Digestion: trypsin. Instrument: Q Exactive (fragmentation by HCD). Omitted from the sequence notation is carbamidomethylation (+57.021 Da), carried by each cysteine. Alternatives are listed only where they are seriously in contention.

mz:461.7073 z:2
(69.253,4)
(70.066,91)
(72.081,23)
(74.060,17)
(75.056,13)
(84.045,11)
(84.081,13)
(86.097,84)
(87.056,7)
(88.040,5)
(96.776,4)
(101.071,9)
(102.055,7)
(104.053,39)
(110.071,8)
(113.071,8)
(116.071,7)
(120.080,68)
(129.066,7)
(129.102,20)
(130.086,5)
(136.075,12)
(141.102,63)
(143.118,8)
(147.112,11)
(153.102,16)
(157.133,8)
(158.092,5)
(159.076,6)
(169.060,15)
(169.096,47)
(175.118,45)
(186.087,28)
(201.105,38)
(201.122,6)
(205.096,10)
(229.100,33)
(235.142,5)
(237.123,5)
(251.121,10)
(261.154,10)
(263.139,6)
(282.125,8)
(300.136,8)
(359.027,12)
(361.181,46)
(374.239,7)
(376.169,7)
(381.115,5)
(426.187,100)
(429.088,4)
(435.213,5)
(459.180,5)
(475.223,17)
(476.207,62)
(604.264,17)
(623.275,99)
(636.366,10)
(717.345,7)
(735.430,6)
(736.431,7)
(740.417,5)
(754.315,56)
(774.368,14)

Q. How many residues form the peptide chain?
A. Length: 8 residues.

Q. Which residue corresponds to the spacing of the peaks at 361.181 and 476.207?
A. It works out to 115.026, which fits asparagine (N) with deamidation (residue mass 115.027).

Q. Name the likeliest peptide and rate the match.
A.
- APMFN[Deamidated]ADR	high, 99%

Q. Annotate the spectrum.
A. y1 175.118; y3 361.181; y4 476.207; y5 623.275; y6 754.315; y7++ 426.187; b2 169.096; b3 300.136; y1-NH3 158.092; y4-NH3 459.180; b3-H2O 282.125; a2 141.102; PM-CO internal 201.105; PM internal 229.100; PMF internal 376.169; immonium P 70.066; immonium D 88.040; immonium M 104.053; immonium F 120.080

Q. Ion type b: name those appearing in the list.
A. b2 and b3.

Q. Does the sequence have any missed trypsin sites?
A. No missed sites.

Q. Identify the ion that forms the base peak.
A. For m/z 426.187, the assignment is y7++: the last 7 residues (PMFNADR), charge 2+.